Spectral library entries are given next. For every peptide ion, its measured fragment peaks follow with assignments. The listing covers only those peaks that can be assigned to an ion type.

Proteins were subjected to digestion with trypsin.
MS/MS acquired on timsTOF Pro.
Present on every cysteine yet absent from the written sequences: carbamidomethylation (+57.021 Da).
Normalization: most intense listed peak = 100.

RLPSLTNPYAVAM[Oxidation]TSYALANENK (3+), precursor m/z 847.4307
504.239	13	y4
521.784	17	b9^2
567.358	7	b5
575.275	23	y5
664.808	10	y12^2
668.408	6	b6
688.358	17	y6
715.875	8	b13^2
759.395	17	y7
782.448	51	b7
800.908	12	b15-H2O^2
922.457	21	y8
1009.489	14	y9
1014.567	18	a9
1042.560	6	b9
1043.567	8	b9 iso1
1110.538	17	y10
1113.601	100	b10
1212.664	44	b11
1239.559	9	y11-H2O
1257.570	17	y11
1283.706	45	b12
1328.611	17	y12
1427.685	10	y13
1498.724	5	y14
1513.775	7	b14-H2O
1531.796	10	b14
1758.826	13	y16
1763.875	11	b16-H2O
1852.914	12	b17
1965.999	6	b18
2280.141	5	b21
Posterior probability: 0.99

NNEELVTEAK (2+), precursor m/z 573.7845
218.147	6	y2
329.179	17	y3-H2O
341.106	21	b3-NH3
347.189	17	y3
354.161	7	internal-EEL-H2O
358.132	11	b3
372.173	10	internal-EEL
373.132	8	internal-NEE
443.248	7	internal-ELVT
448.237	99	y4
470.149	18	b4-NH3
487.174	6	b4
529.294	7	y5-H2O
547.304	100	y5
660.388	99	y6
771.419	22	y7-H2O
789.431	80	y7
900.462	16	y8-H2O
918.471	48	y8
1015.490	10	y9-NH3
1032.514	7	y9
Posterior probability: 0.99